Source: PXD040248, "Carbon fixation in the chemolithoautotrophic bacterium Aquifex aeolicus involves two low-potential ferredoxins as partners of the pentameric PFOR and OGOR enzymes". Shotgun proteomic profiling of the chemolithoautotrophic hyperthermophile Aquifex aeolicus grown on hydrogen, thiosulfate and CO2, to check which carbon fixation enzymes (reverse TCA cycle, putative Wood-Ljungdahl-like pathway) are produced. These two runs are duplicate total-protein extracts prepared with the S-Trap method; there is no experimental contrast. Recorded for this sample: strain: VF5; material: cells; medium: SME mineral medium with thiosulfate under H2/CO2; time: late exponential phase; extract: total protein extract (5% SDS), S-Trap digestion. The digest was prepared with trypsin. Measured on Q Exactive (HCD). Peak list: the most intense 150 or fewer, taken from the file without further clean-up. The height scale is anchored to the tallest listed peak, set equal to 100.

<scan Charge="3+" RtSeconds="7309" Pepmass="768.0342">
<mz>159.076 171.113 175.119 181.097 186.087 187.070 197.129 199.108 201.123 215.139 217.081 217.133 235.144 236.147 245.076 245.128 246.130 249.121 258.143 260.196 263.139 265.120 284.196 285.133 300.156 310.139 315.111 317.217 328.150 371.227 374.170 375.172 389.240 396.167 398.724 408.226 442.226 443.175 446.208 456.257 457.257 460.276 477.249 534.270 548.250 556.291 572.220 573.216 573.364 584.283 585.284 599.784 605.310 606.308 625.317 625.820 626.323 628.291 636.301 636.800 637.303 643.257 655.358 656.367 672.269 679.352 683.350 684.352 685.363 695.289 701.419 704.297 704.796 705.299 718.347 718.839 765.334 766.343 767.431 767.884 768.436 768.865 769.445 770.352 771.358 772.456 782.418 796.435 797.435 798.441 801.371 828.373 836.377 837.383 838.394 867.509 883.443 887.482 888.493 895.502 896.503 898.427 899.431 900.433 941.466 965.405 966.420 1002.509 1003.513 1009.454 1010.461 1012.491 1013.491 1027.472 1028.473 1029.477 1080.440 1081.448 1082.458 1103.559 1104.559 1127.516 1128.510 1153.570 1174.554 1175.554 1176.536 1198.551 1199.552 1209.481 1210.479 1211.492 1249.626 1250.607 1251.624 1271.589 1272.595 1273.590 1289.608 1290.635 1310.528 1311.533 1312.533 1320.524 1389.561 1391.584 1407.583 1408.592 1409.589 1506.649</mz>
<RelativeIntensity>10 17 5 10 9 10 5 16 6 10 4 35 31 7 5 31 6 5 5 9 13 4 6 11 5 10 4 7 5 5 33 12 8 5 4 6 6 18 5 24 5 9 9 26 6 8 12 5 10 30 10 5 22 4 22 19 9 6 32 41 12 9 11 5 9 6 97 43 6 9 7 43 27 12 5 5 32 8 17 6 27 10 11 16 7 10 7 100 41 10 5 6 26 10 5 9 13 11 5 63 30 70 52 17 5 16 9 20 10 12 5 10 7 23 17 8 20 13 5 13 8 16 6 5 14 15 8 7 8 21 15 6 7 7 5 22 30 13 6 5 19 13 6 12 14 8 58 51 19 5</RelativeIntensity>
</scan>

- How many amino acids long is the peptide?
  The peptide is 21 residues long.

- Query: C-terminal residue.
  K, lysine.

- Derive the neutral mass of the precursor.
  With 1.00728 as the proton mass, (m/z − 1.00728) × 3 = 2301.081 Da.

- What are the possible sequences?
  HFEGLVIVPTEDEAC[Carbamidomethyl]AGC[Carbamidomethyl]GIK
Match probability: 0.99
Not ruled out: nothing close

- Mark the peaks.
  m/z 796.435: b7
m/z 683.350: b6
m/z 895.502: b8
m/z 1407.583: y13
m/z 1408.592: y13 iso1
m/z 704.297: y13++
m/z 684.352: b6 iso1
m/z 797.435: b7 iso1
m/z 765.334: y7
m/z 584.283: b5
m/z 896.503: b8 iso1
m/z 704.796: y13++ iso1
m/z 768.436: a7
m/z 836.377: y8
m/z 534.270: y5
m/z 605.310: y6
m/z 1209.481: y11
m/z 1080.440: y10
m/z 1310.528: y12
m/z 1409.589: y13 iso2
m/z 443.175: int. PTED
m/z 171.113: int. GL
m/z 965.405: y9
m/z 199.108: int. PT
m/z 1210.479: y11 iso1
m/z 1389.561: y13-H2O
m/z 1081.448: y10 iso1
m/z 1311.533: y12 iso1
m/z 572.220: int. PTEDE
m/z 705.299: y13++ iso2
m/z 655.358: a6
m/z 285.133: b2
m/z 769.445: a7 iso1
m/z 837.383: y8 iso1
m/z 798.441: b7 iso2
m/z 585.284: b5 iso1
m/z 310.139: int. PTE-H2O
m/z 187.070: int. EG
m/z 159.076: int. EG-CO
m/z 181.097: int. PT-H2O
m/z 695.289: y13-H2O++
m/z 867.509: a8
m/z 477.249: y4
m/z 260.196: y2
m/z 643.257: int. PTEDEA
m/z 766.343: y7 iso1
m/z 317.217: y3
m/z 1211.492: y11 iso2
m/z 1312.533: y12 iso2
m/z 245.076: int. ED
m/z 197.129: int. VP
m/z 328.150: int. PTE
m/z 396.167: b3-H2O
m/z 300.156: int. EGL
m/z 1506.649: y14
m/z 656.367: a6 iso1
m/z 801.371: y15-H2O++
m/z 1082.458: y10 iso2
m/z 217.081: int. ED-CO
m/z 398.724: b7++
m/z 606.308: y6 iso1
Likely also present: VYPFEPTYENFK, 2+, precursor 767.37. Ions: b2 263.139, y3 408.226, b5 636.301, y7 898.427, y8 1027.472, y10 1271.589